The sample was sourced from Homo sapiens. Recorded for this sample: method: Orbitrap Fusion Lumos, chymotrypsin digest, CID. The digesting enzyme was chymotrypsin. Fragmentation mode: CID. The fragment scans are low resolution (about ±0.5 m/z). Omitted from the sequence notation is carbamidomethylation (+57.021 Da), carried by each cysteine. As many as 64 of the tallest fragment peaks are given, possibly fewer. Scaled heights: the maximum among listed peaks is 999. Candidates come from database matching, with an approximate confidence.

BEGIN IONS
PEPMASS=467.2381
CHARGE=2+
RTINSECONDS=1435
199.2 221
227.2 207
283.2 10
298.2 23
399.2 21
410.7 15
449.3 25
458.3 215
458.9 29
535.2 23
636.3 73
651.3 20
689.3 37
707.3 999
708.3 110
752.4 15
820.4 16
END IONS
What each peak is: y2 +TY 283.2, y4 +DH 535.2, y5 +T 636.3, y6 +A 707.3, y7 +I 820.4, b2 +II 227.2, b3 +A 298.2, b4 +T 399.2, b6 +DH 651.3, b7 +T 752.4, y6-18 689.3, a2 199.2, prec-18^2 458.3, y6 M+1 708.3
ID: IIATDHTY
Confidence: near certain
Competing matches: none found
Chemical formula: C42H64N10O14; Precursor mass error: +1.4 ppm; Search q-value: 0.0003; Protein match: Collagen alpha-1(VI) chain (COL6A1, P12109); Location: 202-209; Organism: Homo sapiens